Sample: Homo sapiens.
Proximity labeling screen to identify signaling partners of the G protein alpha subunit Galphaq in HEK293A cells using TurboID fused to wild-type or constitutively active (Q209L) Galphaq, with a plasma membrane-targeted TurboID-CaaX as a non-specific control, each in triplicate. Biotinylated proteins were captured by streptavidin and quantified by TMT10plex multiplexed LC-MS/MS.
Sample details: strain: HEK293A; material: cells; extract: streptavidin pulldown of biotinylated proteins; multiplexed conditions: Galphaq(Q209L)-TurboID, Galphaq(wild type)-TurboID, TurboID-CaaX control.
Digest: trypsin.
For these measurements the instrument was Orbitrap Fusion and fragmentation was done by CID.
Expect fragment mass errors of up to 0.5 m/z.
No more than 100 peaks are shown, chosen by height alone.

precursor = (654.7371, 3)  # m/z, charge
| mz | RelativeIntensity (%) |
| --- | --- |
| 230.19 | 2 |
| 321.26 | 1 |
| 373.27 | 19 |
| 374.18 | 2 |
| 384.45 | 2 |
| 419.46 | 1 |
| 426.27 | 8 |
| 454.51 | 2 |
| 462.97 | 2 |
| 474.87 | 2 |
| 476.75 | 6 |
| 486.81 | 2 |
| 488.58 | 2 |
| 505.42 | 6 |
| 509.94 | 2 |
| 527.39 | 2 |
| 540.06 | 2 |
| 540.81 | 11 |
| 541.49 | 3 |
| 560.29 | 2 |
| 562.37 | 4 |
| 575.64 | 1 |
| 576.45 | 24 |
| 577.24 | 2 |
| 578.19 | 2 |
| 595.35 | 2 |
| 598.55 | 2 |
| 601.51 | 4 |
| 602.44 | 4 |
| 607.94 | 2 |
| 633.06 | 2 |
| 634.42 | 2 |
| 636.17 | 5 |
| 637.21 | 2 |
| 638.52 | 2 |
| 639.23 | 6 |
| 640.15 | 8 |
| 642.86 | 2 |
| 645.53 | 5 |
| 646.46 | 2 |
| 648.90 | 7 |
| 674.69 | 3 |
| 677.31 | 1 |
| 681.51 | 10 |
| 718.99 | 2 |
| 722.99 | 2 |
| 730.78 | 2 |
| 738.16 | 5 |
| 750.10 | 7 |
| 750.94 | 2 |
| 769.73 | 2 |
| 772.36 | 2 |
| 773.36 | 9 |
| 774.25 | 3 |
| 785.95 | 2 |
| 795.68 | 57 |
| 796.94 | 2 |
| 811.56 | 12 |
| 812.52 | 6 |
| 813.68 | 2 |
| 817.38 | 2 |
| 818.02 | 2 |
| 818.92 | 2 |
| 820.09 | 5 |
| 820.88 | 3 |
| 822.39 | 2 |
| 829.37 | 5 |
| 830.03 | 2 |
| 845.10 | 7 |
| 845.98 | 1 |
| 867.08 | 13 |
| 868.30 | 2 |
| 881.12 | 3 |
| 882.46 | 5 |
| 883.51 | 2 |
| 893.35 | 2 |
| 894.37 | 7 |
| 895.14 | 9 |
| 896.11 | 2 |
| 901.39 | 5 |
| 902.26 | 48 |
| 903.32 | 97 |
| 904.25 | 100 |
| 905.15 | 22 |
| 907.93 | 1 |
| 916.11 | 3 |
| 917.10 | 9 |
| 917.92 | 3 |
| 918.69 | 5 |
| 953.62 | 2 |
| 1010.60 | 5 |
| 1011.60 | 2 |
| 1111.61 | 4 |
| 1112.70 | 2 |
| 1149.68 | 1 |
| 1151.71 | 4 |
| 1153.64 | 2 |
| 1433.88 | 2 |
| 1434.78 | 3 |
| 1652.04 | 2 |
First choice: [+304.2071]-NK[+304.2071]TGAAPIIDVVR
Estimated confidence: confident, 99%
Modifications: a TMTpro tag on the N-terminus and a TMTpro tag on K2; Calculated monoisotopic mass: 1961.1919 Da; Matched intensity: 29%; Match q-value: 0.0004; Species: Homo sapiens
Matched peaks:
373.27	y3
601.51	y5
811.56	y7
882.46	y8
1010.60	y10
1111.61	y11
426.27	b2²⁺
505.42	b4²⁺
540.81	b5²⁺
1151.71	b6
576.45	b6²⁺
681.51	b8²⁺
738.16	b9²⁺
795.68	b10²⁺
845.10	b11²⁺
648.90	parent-H2O³⁺
374.18	y3 M+1
812.52	y7 M+1
883.51	y8 M+1
1011.60	y10 M+1
1112.70	y11 M+1